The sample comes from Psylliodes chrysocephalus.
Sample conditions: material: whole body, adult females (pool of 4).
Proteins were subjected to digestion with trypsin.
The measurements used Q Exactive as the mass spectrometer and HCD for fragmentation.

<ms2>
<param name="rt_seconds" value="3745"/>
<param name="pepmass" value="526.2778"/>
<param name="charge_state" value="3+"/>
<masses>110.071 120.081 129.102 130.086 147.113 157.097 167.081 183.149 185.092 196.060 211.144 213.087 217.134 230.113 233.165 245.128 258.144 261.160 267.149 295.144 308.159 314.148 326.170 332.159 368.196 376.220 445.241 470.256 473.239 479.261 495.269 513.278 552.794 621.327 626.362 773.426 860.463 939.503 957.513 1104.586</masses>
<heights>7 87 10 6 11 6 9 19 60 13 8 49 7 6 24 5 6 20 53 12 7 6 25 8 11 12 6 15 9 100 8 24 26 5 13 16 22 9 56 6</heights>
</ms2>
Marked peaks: y1+ at 147.11; y3+ at 376.22; y4+ at 513.28; y5+ at 626.36; y6+ at 773.43; y7+ at 860.46; y8+ at 957.51; y8++ at 479.26; y9+ at 1104.59; y9++ at 552.79; b2+ at 213.09; b3+ at 326.17; b4+ at 473.24; y1-H2O+ at 129.10; y1-NH3+ at 130.09; y2-NH3+ at 258.14; y4-H2O+ at 495.27; y8-H2O+ at 939.50; y8-H2O++ at 470.26; b3-H2O+ at 308.16; a2+ at 185.09; a4+ at 445.24; internal PI-CO at 183.15; internal PI at 211.14; internal FP-CO at 217.13; internal TQ at 230.11; internal IF-CO at 233.17; internal FP at 245.13; internal IF at 261.16; internal FF-CO at 267.15; internal FF at 295.14; internal FPS-H2O at 314.15; internal FPS at 332.16; immonium H at 110.07; immonium F at 120.08
Peptide matches: {"DPIFFPSFIHTQK": "firm"}
Precursor error: +1.9 ppm | Cleavages seen: 10 of 12